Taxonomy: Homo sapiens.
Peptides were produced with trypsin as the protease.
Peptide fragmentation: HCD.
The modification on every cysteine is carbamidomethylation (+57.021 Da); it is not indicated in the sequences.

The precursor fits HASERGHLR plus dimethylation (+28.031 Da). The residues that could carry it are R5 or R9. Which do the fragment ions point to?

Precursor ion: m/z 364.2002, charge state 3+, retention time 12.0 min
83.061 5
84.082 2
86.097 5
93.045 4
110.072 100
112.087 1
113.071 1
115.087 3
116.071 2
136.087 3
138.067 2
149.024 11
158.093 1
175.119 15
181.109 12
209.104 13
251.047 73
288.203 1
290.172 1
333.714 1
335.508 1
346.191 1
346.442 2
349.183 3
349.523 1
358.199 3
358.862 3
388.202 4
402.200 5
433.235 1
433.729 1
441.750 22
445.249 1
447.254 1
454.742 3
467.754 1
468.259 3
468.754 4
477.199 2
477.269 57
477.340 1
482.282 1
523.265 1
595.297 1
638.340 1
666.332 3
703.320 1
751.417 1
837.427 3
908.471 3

site: R5 | peptide: HASER(me2)GHLR. The assignment to R5 agrees with y1+ at 175.119, b7++ at 402.200 and b6+ at 666.332, while the assignment to R9 does not.

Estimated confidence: 90%
Assigned peaks: y1+ (175.119); y2+ (288.203); y4+ (482.282); y5++ (333.714); y7++ (441.750); y8++ (477.269); b2+ (209.104); b6+ (666.332); b7++ (402.200); y1-NH3+ (158.093); y7-NH3++ (433.235); y8-H2O++ (468.259); y8-NH3++ (468.754); a2+ (181.109); a6+ (638.340); precursor-H2O+++ (358.199); imm L/I (86.097); imm H (110.072); imm R-NH3 (112.087)